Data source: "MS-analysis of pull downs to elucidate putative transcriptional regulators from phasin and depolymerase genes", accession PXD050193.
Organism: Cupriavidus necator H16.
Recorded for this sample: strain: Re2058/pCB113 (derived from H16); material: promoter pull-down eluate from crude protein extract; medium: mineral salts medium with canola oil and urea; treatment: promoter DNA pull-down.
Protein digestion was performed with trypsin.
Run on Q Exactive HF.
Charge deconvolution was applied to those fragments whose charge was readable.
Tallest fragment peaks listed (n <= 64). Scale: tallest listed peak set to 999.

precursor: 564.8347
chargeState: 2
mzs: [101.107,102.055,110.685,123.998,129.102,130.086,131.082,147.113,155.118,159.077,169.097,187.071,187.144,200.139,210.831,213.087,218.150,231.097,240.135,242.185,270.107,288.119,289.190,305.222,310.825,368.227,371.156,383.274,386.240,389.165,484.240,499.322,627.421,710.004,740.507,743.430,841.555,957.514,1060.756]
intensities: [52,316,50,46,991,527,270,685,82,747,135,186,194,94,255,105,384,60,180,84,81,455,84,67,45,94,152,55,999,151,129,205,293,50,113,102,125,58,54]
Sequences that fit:
1) TGETIKIPAAK (confidence 0.99)
Monoisotopic mass: 1127.6550 Da
Explained intensity: 89%
Bond coverage: 9 of 10
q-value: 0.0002
Species: Cupriavidus necator
Precursor neutral mass: 1127.655 Da
Peak identities: K immonium (101.107); E immonium (102.055); y1-H2O (129.102); y1-NH3 (130.086); a2 (131.082); y1 (147.113); b2 (159.077); internal PA (169.097); internal GE (187.071); y2-H2O (200.139); internal ET-H2O (213.087); y2 (218.150); internal ET (231.097); internal PAA (240.135); internal IK (242.185); b3-H2O (270.107); b3 (288.119); y3 (289.190); y4-H2O (368.227); b4-H2O (371.156); y4 (386.240); b4 (389.165); b5-H2O (484.240); y5 (499.322); y6 (627.421); y7 (740.507); b7 (743.430); y8 (841.555)